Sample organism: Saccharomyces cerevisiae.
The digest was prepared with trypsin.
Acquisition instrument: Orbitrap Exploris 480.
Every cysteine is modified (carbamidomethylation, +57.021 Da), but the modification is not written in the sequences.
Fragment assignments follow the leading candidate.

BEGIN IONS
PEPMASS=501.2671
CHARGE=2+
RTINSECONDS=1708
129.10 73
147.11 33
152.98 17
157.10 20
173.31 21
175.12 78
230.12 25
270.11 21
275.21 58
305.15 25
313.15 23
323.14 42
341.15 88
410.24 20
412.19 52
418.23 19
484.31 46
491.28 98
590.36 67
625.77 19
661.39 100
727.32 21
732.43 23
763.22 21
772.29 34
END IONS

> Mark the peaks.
{"129.10": "y1-H2O", "147.11": "y1", "230.12": "int(ASA)", "270.11": "b3", "275.21": "y2", "313.15": "a4", "323.14": "b4-H2O", "341.15": "b4", "410.24": "y8++", "412.19": "b5", "491.28": "y4", "590.36": "y5", "661.39": "y6", "727.32": "b8", "732.43": "y7"}

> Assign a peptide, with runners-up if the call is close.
{"[Gln->pyro-Glu]-QASAAVSEKK": 0.99}

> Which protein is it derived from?
Protein ZEO1 (ZEO1, Q08245), residues 83 to 92.

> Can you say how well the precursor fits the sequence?
Computed m/z 501.2667, giving +0.7 ppm error.

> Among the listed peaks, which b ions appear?
b3, b4, b5 and b8.

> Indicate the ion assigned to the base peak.
mz=661.39; ion=y6; description=the last 6 residues (AVSEKK), charge 1+